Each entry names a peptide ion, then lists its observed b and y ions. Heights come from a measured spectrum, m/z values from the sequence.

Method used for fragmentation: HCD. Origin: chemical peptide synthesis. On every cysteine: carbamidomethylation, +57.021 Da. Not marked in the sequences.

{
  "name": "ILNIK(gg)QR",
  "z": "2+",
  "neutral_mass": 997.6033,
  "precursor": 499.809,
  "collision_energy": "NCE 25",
  "peakList": {"175.119": [7.0, "y1+"],"227.175": [29.0, "b2+"],"303.178": [8.0, "y2+"],"341.218": [17.0, "b3+"],"386.725": [18.0, "y5++"],"443.267": [21.0, "y6++"],"454.302": [4.0, "b4+"],"545.315": [31.0, "y3+"],"658.399": [23.0, "y4+"],"696.440": [2.0, "b5+"],"772.442": [100.0, "y5+"],"885.526": [15.0, "y6+"]}
}

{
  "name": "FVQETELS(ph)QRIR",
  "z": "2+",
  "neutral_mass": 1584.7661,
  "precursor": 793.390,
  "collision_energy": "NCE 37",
  "peakList": {"175.119": [100.0, "y1+"],"247.144": [44.0, "b2+"],"288.203": [26.0, "y2+"],"375.203": [43.0, "b3+"],"444.304": [14.0, "y3+"],"572.363": [15.0, "y4+"]}
}

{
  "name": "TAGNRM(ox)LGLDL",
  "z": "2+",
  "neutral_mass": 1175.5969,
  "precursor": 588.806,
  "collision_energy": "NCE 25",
  "peakList": {"132.102": [10.0, "y1+"],"173.092": [25.0, "b2+"],"230.114": [3.0, "b3+"],"247.129": [60.0, "y2+"],"344.156": [2.0, "b4+"],"360.213": [5.0, "y3+"],"380.692": [4.0, "b7++"],"409.203": [13.0, "b8++"],"417.234": [7.0, "y4+"],"465.745": [19.0, "b9++"],"474.253": [1.0, "y8++"],"500.258": [4.0, "b5+"],"502.763": [13.0, "y9++"],"523.258": [100.0, "b10++"],"530.318": [4.0, "y5+"],"538.282": [5.0, "y10++"],"647.293": [9.0, "b6+"],"760.377": [31.0, "b7+"],"817.398": [26.0, "b8+"],"833.455": [3.0, "y7+"],"930.483": [62.0, "b9+"],"947.498": [5.0, "y8+"],"1004.519": [33.0, "y9+"],"1045.510": [20.0, "b10+"],"1075.556": [2.0, "y10+"]}
}

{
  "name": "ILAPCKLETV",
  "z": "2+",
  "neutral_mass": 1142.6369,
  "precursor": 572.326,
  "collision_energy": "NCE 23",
  "peakList": {"118.086": [3.0, "y1+"],"219.134": [13.0, "y2+"],"227.175": [79.0, "b2+"],"298.213": [47.0, "b3+"],"423.723": [55.0, "y7++"],"459.242": [68.0, "y8++"],"463.262": [2.0, "b8++"],"513.786": [6.0, "b9++"],"515.784": [4.0, "y9++"],"589.356": [2.0, "y5+"],"749.386": [3.0, "y6+"],"796.475": [2.0, "b7+"],"846.439": [100.0, "y7+"],"917.476": [69.0, "y8+"],"925.518": [15.0, "b8+"],"1026.565": [5.0, "b9+"],"1030.560": [5.0, "y9+"]}
}

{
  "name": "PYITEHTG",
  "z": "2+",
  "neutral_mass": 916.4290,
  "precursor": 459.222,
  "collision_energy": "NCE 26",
  "peakList": {"177.087": [19.0, "y2+"],"261.123": [64.0, "b2+"],"314.146": [27.0, "y3+"],"371.182": [40.0, "b6++"],"544.236": [52.0, "y5+"],"657.320": [100.0, "y6+"],"820.384": [84.0, "y7+"]}
}

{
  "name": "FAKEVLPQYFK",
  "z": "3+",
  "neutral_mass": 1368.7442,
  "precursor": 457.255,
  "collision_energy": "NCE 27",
  "peakList": {"147.113": [7.0, "y1+"],"219.113": [4.0, "b2+"],"288.163": [2.0, "b5++"],"294.181": [7.0, "y2+"],"341.682": [74.0, "y5++"],"344.705": [3.0, "b6++"],"347.208": [4.0, "b3+"],"398.224": [1.0, "y6++"],"457.245": [27.0, "y3+"],"476.250": [12.0, "b4+"],"575.319": [62.0, "b5+"],"576.327": [19.0, "y9++"],"585.303": [12.0, "y4+"],"611.845": [1.0, "y10++"],"682.356": [100.0, "y5+"],"688.403": [15.0, "b6+"],"795.440": [2.0, "y6+"]}
}

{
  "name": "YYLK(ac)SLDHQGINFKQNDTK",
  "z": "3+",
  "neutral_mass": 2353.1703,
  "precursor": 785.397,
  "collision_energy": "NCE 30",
  "peakList": {"147.113": [14.0, "y1+"],"248.160": [39.0, "y2+"],"327.134": [65.0, "b2+"],"363.187": [3.0, "y3+"],"440.218": [8.0, "b3+"],"477.230": [15.0, "y4+"],"497.751": [3.0, "y8++"],"605.289": [13.0, "y5+"],"610.324": [9.0, "b4+"],"624.306": [3.0, "b10++"],"715.363": [18.0, "y12++"],"733.384": [13.0, "y6+"],"772.876": [13.0, "y13++"],"829.418": [14.0, "y14++"],"872.934": [94.0, "y15++"],"880.452": [11.0, "y7+"],"957.987": [78.0, "y16++"],"994.495": [22.0, "y8+"],"1014.529": [100.0, "y17++"],"1054.016": [13.0, "b17++"],"1096.061": [18.0, "y18++"],"1164.601": [21.0, "y10+"],"1292.659": [4.0, "y11+"]}
}

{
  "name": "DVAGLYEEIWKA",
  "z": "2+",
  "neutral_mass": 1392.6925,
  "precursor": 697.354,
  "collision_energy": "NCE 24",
  "peakList": {"215.103": [76.0, "b2+"],"218.150": [34.0, "y2+"],"286.140": [36.0, "b3+"],"343.161": [42.0, "b4+"],"404.229": [31.0, "y3+"],"456.245": [44.0, "b5+"],"469.735": [2.0, "y7++"],"517.313": [8.0, "y4+"],"526.277": [6.0, "y8++"],"554.787": [3.0, "y9++"],"590.306": [46.0, "y10++"],"619.309": [10.0, "b6+"],"646.356": [13.0, "y5+"],"652.830": [11.0, "b11++"],"748.351": [6.0, "b7+"],"775.398": [30.0, "y6+"],"877.394": [10.0, "b8+"],"938.462": [100.0, "y7+"],"990.478": [16.0, "b9+"],"1051.546": [16.0, "y8+"],"1108.567": [57.0, "y9+"],"1176.557": [17.0, "b10+"],"1179.604": [62.0, "y10+"]}
}